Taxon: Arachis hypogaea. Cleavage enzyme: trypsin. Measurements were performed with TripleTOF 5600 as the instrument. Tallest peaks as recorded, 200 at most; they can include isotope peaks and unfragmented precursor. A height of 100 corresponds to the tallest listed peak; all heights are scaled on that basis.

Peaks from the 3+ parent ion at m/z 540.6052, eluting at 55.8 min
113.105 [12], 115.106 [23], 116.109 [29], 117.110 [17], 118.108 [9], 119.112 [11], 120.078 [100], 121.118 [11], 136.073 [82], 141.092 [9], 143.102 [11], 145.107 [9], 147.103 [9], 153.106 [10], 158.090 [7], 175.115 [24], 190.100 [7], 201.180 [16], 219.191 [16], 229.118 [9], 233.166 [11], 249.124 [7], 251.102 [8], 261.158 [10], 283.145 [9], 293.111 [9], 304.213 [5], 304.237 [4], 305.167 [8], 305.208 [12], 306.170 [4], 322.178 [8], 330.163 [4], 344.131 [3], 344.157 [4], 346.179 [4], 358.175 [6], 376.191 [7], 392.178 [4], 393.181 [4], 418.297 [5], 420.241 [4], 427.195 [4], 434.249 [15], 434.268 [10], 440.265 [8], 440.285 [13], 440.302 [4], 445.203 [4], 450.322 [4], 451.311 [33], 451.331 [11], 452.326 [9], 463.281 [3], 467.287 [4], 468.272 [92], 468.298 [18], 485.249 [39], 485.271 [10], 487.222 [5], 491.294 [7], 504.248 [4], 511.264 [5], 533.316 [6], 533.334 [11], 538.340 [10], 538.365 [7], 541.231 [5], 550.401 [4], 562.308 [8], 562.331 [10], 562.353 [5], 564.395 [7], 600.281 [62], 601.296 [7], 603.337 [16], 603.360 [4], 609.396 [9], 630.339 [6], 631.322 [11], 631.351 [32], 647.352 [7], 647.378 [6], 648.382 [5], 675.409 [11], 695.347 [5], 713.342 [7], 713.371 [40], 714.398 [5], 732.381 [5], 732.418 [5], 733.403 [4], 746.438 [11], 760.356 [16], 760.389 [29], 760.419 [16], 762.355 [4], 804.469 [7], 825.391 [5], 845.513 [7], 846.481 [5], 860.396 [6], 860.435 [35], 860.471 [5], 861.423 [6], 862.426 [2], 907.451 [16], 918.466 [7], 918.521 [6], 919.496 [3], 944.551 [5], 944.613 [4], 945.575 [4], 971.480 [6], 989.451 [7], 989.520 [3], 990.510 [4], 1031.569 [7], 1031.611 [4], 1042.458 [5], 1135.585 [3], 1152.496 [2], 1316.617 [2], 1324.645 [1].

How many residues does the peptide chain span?
9 residues in total.

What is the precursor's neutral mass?
It is 1618.794 Da, since (m/z − 1.00728) × 3 gives that value.

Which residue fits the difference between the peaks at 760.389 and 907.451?
Taking the difference yields 147.062, in agreement with phenylalanine (F), residue mass 147.068.

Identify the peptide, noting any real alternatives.
[iTRAQ8plex]-YYEFLDYFR
Posterior probability: 99%

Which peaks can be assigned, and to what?
468.27	b(1)
136.07	imm. Y
600.28	y(4)
713.37	y(5)
485.25	y(3)
860.44	y(6)
631.35	b(2)
760.39	b(3)
116.11	reporter
115.11	reporter
117.11	reporter
907.45	b(4)
603.34	a(2)
440.29	a(1)
113.11	reporter
121.12	reporter
119.11	reporter
229.12	int(LD)
118.11	reporter
305.17	y(2)-NH3
158.09	y(1)-NH3
376.19	int(FLD)
971.48	y(7)-H2O
695.35	y(5)-H2O
732.38	a(3)
306.17	y(2)-NH3 13C
1135.59	b(6)

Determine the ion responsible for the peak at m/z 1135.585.
m/z 1135.585 is identified as b(6), representing the first 6 residues (YYEFLD), charge 1+.

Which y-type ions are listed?
y3, y4, y5 and y6.